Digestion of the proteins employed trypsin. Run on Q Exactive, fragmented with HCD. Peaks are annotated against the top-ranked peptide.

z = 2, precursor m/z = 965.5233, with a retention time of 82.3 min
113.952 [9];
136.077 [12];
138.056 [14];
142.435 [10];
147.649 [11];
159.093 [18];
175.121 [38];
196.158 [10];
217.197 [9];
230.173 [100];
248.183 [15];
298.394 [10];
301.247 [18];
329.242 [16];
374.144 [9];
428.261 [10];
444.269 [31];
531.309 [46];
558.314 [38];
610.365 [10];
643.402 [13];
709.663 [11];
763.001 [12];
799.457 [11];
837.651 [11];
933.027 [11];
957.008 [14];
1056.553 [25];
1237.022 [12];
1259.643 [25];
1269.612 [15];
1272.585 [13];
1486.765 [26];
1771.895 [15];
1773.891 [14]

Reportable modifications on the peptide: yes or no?
Yes, the peptide carries a TMT 6/10/11-plex tag on the N-terminus.

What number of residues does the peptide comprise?
The peptide has 15 residues.

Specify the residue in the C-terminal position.
Arginine (R)

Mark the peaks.
230.173: tag ion
531.309: y4
558.314: b3
175.121: y1
444.269: b2
1486.765: y13
1259.643: y11
1056.553: b8
159.093: imm W
301.247: a1
329.242: b1
957.008: precursor-NH3++
799.457: b5

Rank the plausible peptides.
1. (+229.16)-VDNIQAGELTEGIWR	0.99

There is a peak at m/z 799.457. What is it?
m/z 799.457 is b5: the first 5 residues (VDNIQ), charge 1+.

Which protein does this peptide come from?
FACT complex subunit SSRP1 (Ssrp1, Q08943, Mus musculus), residues 40 to 54.

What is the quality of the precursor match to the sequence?
Error in ppm: +8.4 (calculated m/z 965.5152).